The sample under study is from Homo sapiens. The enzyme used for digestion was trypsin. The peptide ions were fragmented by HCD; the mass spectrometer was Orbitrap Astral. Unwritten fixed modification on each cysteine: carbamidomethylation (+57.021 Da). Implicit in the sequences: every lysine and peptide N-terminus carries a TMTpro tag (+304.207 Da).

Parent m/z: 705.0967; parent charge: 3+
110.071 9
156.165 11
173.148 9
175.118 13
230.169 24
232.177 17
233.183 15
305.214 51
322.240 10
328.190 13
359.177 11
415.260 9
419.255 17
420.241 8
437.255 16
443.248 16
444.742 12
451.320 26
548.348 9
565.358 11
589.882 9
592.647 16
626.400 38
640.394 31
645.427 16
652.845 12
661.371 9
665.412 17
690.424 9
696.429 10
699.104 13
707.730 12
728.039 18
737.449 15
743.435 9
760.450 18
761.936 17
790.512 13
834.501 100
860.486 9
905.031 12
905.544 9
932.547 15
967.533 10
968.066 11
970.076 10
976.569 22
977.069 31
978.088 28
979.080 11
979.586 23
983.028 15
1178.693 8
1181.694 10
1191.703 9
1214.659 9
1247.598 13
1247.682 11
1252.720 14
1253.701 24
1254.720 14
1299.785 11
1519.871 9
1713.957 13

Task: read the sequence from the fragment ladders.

A precursor at m/z 705.0967 with charge 3+ means a neutral mass of 2112.268 Da.

y ions: C-terminus first, starting mass water plus a proton (19.018):
y1 451.320: +432.302 = K(+304.21)
y2 565.358: +114.038 = N
y4 737.449: +172.091 = a gap that fits A + T (order open)
y5 834.501: +97.052 = P
Remainder from the last y ion to MH+: 1278.77 = a gap, not read here

Stepping through the b ions from the N-terminus, beginning from a proton (1.007):
b1 419.255: +418.248 = N with the terminal +304.21
b3 645.427: +226.172 = maybe L/I + L/I
b4 760.450: +115.023 = D

From b 760.450, y 834.501 and the neutral mass: 519.33 = a gap that fits K(+304.21) + S (order open)

That gives N{226.172}D{519.33}P{172.091}NK; these steps do not settle the rest.

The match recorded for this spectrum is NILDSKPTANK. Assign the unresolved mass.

226.172: IL, 226.168 by calculation
519.33: SK[TMTpro], 519.334 by calculation
172.091: TA, 172.085 by calculation
Its calculated mass is 2112.272 Da, and the precursor gives 2112.268.

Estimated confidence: very strong
Ions assigned: 305.214 = cleaved tag, 419.255 = b1, 451.320 = y1, 565.358 = y2, 640.394 = b6^2+, 645.427 = b3, 699.104 = precursor-H2O^3+, 737.449 = y4, 743.435 = b4-NH3, 760.450 = b4, 834.501 = y5